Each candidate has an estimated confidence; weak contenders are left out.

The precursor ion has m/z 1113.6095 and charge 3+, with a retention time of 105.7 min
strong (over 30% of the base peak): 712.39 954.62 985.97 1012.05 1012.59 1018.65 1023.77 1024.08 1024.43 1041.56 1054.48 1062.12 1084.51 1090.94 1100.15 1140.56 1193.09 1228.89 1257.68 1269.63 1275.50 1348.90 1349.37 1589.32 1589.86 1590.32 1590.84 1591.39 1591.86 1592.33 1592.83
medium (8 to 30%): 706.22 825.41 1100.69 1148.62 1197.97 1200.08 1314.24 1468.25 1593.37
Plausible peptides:
1. (tmtpro)-VSLLC(cam)QENYLIK(tmtpro)EGEEITC(cam)K(tmtpro) (confidence 0.90)
Chemical formula: C128[13C]21H247N29[15N]6O45S2 | Error: -0.5 ppm | Bond coverage: 7 of 19 | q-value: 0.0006 | Taxon: Macaca mulatta | Neutral mass: 3337.807 Da
What each peak is: 712.39: y3, 825.41: y4, 954.62: y5, 1140.56: y7, 1269.63: y8, 1468.25: y19++, 706.22: b9++, 1100.15: b13++, 1193.09: b15++, 1257.68: b16++, 1314.24: b17++

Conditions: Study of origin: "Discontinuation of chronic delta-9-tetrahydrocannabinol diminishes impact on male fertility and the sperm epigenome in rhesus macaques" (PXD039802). Organism: Macaca mulatta. Recorded for this sample: run type: fraction series; material: seminal fluid; mixed conditions: pre-THC, moderate THC, heavy THC and post-discontinuation samples plus pooled reference. Protease for the digest: trypsin. Instrument: Orbitrap Fusion. Fragment m/z values are accurate only to about 0.5.